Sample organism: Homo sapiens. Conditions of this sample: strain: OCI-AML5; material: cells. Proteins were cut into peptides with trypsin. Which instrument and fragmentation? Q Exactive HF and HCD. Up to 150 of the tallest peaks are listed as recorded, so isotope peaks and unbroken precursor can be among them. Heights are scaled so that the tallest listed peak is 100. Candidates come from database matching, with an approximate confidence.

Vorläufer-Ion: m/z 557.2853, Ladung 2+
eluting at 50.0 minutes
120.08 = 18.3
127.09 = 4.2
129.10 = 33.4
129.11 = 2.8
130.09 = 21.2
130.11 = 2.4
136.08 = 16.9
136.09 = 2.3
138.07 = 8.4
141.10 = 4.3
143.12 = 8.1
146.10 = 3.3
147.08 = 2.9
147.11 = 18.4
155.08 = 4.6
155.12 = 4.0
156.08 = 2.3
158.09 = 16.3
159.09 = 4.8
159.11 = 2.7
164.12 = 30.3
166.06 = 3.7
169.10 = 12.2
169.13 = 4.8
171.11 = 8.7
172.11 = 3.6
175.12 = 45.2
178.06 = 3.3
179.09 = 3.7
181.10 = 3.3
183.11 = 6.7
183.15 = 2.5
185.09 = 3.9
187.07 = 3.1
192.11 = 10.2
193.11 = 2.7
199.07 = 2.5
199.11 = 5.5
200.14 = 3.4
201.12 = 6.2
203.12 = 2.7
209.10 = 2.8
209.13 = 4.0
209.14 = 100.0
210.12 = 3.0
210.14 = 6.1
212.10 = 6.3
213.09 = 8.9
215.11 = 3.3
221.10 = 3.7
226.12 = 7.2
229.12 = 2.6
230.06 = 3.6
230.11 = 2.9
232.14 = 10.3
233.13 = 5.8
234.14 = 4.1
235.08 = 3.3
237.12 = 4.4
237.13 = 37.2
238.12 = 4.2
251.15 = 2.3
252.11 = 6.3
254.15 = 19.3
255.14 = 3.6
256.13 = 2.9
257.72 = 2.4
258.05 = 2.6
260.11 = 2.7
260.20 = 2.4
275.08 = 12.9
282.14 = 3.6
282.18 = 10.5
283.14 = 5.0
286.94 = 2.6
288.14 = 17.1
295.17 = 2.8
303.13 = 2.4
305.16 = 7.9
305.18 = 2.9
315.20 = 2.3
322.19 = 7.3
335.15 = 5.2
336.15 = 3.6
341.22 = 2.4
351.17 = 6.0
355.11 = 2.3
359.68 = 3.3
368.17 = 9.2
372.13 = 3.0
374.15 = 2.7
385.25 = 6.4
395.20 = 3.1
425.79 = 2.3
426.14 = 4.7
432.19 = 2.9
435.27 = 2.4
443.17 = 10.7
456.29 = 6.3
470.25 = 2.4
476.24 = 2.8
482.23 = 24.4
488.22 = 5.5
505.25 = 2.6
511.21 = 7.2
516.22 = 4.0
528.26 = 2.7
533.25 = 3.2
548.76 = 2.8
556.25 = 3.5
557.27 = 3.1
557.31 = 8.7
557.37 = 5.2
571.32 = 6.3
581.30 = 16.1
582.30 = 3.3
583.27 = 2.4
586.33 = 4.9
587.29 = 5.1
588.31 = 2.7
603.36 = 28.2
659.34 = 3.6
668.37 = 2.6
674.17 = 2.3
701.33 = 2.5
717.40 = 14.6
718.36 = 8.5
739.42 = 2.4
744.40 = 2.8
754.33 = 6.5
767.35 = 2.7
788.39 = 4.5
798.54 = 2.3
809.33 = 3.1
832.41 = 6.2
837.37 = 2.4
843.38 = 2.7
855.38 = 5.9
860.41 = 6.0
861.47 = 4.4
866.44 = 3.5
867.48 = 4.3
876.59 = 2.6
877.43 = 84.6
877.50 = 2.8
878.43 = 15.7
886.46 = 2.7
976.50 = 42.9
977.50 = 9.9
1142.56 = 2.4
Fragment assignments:
175.12  y(1)
322.19  y(2)
435.27  y(3)
603.36  y(5)
717.40  y(6)
877.43  y(7)
976.50  y(8)
237.13  b(2)
511.21  b(4)
158.09  y(1)-NH3
305.16  y(2)-NH3
586.33  y(5)-NH3
860.41  y(7)-NH3
209.14  a(2)
141.10  int(PA-CO)
169.10  int(PA)
212.10  int(NP)
260.11  int(VC(cam))
275.08  int(C(cam)N)
282.18  int(PAI)
283.14  int(NPA)
372.13  int(C(cam)NP)
374.15  int(VC(cam)N)
443.17  int(C(cam)NPA)
120.08  Imm-F
210.14  a(2) iso1
878.43  y(7) iso1
977.50  y(8) iso1
Leading candidate: HVC(cam)NPAIFR (99%)
Modifications: carbamidomethylation on C3; Formula: C49H76N16O12S; Calculated mass: 1112.5549 Da; Error: +1.0 ppm; Share of listed intensity explained: 45%; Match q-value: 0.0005